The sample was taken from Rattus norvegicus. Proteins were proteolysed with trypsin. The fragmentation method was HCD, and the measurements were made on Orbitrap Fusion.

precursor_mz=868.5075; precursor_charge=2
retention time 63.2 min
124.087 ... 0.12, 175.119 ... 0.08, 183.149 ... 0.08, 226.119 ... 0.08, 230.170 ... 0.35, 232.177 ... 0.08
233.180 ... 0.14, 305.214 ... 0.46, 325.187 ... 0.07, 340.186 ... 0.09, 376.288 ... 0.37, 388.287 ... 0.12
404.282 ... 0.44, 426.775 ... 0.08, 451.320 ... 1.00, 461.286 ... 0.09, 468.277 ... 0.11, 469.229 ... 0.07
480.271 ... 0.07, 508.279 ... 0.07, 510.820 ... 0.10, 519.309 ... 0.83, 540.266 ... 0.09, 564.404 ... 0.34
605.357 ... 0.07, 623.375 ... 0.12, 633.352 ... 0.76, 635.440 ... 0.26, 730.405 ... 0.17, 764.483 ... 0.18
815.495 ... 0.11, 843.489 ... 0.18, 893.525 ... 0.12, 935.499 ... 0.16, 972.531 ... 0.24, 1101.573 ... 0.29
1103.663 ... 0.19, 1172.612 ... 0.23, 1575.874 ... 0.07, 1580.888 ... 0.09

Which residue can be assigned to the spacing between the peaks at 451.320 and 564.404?
Between the peaks lies a gap of 113.084, matching leucine or isoleucine (L/I), for which the residue mass is 113.084.

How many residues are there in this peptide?
10 residues.

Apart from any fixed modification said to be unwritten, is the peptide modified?
Yes, the peptide bears a TMTpro tag on the N-terminus and a TMTpro tag on K10.

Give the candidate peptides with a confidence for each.
[TMTpro]-VDNPLEEAIK[TMTpro]
Match confidence: 99%
Other possibilities: -

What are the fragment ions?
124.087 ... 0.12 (unknown), 175.119 ... 0.08 (unknown), 183.149 ... 0.08 (unknown), 226.119 ... 0.08 (unknown), 230.170 ... 0.35 (unknown), 232.177 ... 0.08 (unknown)
233.180 ... 0.14 (unknown), 305.214 ... 0.46 (cleaved tag), 325.187 ... 0.07 (internal NPL), 340.186 ... 0.09 (internal PLE), 376.288 ... 0.37 (a(1)), 388.287 ... 0.12 (unknown)
404.282 ... 0.44 (b(1)), 426.775 ... 0.08 (unknown), 451.320 ... 1.00 (y(1)), 461.286 ... 0.09 (unknown), 468.277 ... 0.11 (unknown), 469.229 ... 0.07 (internal PLEE)
480.271 ... 0.07 (unknown), 508.279 ... 0.07 (unknown), 510.820 ... 0.10 (unknown), 519.309 ... 0.83 (b(2)), 540.266 ... 0.09 (internal PLEEA), 564.404 ... 0.34 (y(2))
605.357 ... 0.07 (a(3)), 623.375 ... 0.12 (unknown), 633.352 ... 0.76 (b(3)), 635.440 ... 0.26 (y(3)), 730.405 ... 0.17 (b(4)), 764.483 ... 0.18 (y(4))
815.495 ... 0.11 (a(5)), 843.489 ... 0.18 (b(5)), 893.525 ... 0.12 (y(5)), 935.499 ... 0.16 (unknown), 972.531 ... 0.24 (b(6)), 1101.573 ... 0.29 (b(7))
1103.663 ... 0.19 (y(7)), 1172.612 ... 0.23 (b(8)), 1575.874 ... 0.07 (unknown), 1580.888 ... 0.09 (unknown)

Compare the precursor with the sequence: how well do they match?
From the calculated m/z, 868.5079, an error of -0.5 ppm follows.

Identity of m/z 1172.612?
m/z 1172.612 is labelled b(8), which refers to the first 8 residues (VDNPLEEA), charge 1+.

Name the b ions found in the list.
b1, b2, b3, b4, b5, b6, b7 and b8.

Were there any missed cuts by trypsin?
There are none.